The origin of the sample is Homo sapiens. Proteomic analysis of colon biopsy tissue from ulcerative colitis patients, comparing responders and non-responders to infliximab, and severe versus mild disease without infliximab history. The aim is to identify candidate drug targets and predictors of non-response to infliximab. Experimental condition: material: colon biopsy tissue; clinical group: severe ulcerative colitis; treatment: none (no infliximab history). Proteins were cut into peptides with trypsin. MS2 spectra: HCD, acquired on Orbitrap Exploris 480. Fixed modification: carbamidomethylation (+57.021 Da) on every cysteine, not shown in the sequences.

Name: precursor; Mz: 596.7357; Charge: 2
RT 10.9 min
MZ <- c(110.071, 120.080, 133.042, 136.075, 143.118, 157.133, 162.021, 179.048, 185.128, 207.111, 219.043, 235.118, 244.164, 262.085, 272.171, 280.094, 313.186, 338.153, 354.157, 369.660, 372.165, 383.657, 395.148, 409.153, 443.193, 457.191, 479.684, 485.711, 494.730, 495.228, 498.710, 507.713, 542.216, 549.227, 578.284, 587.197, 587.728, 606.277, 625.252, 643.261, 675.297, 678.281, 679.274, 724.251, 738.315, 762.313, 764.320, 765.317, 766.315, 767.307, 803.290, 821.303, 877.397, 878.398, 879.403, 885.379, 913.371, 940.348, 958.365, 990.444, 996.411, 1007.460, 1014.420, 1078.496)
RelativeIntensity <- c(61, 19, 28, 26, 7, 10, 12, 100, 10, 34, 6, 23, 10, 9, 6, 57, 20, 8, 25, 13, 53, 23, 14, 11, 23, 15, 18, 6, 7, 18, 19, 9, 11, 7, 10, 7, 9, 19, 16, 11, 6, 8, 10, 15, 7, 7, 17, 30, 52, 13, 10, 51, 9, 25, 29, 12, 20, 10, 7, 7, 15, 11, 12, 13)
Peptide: AYHPHCFTC [confident, 99%]
Mods: only the fixed ones
Calculated monoisotopic mass: 1191.4590 Da
Precursor error: -1.8 ppm
Backbone bonds with an ion: 7 of 8
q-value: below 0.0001
Observed mass: 1191.457 Da
Peptide ends: one end was not made by the enzyme
Stretches of unproven order: A1-Y2
Annotation: 110.071 -> Imm-H, 120.080 -> Imm-F, 133.042 -> Imm-C(cam), 136.075 -> Imm-Y, 179.048 -> y1, 207.111 -> a2, 235.118 -> internal HP, 262.085 -> y2-H2O, 280.094 -> y2, 354.157 -> b3-H2O, 372.165 -> b3, 383.657 -> b6^2+, 395.148 -> internal PHC, 409.153 -> y3-H2O, 457.191 -> b7^2+, 479.684 -> y7^2+, 498.710 -> b8-H2O^2+, 507.713 -> b8^2+, 542.216 -> internal PHCF, 578.284 -> a5, 587.197 -> y4, 587.728 -> precursor-H2O^2+, 606.277 -> b5, 643.261 -> internal PHCFT, 724.251 -> y5, 738.315 -> a6, 766.315 -> b6, 803.290 -> y6-H2O, 821.303 -> y6, 885.379 -> a7, 913.371 -> b7, 940.348 -> y7-H2O, 958.365 -> y7, 996.411 -> b8-H2O, 1014.420 -> b8